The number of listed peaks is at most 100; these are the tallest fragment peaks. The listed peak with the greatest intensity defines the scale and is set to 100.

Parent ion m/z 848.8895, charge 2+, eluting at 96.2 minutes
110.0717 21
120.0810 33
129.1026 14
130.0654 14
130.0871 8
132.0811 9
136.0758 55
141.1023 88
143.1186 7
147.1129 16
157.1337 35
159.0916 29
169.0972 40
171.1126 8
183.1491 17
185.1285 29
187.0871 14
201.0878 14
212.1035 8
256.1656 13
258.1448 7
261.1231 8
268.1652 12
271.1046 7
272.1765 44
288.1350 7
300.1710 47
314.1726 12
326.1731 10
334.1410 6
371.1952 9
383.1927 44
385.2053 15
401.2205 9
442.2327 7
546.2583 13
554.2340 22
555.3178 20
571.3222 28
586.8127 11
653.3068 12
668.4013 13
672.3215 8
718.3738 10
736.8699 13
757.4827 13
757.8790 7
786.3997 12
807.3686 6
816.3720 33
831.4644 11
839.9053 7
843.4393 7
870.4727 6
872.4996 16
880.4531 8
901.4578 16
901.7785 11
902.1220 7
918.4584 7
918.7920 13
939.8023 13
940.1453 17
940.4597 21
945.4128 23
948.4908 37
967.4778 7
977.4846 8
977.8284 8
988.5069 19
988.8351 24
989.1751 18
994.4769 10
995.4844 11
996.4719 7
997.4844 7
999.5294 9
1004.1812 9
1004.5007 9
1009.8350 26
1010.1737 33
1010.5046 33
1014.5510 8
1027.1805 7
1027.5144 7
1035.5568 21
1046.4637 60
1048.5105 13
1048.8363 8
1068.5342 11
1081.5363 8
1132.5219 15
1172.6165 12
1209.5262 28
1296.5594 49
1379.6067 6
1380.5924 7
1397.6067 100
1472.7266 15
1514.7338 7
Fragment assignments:
554.2340  y4
653.3068  y5
816.3720  y6
945.4128  y7
1046.4637  y8
1209.5262  y9
1296.5594  y10
1397.6067  y11
300.1710  b2
401.2205  b3
1379.6067  y11-H2O
272.1765  a2
120.0810  immonium F
136.0758  immonium Y
159.0916  immonium W
Call: IWTSYTEYVFCRE
Assignment confidence: 99%
Modified residues: none
Mass error: +2.4 ppm
Matched intensity: 31%
Cleavages seen: 8 of 12
Source protein: BTB/POZ domain-containing protein KCTD12 (Kctd12, Q6WVG3)
Probable second peptide in the scan: AIAELGIYPAVDPLDSTSRIM[Oxidation]DPNIVGNEHYDVARGVQK, 5+, precursor 848.84. Ions: y1 147.1129, b2 185.1285, b3 256.1656, b6 555.3178, b7 668.4013, b8 831.4644, y8 872.4996, y9 1035.5568, y10 1172.6165, y13 1472.7266

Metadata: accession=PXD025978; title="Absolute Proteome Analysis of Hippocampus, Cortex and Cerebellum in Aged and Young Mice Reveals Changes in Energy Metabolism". Taxon: Mus musculus. Experimental condition: strain: C57BL/10J; extract: SDS lysate, MED FASP LysC and trypsin digest. Digestion: trypsin. Spectra from Q Exactive HF, fragmentation method HCD.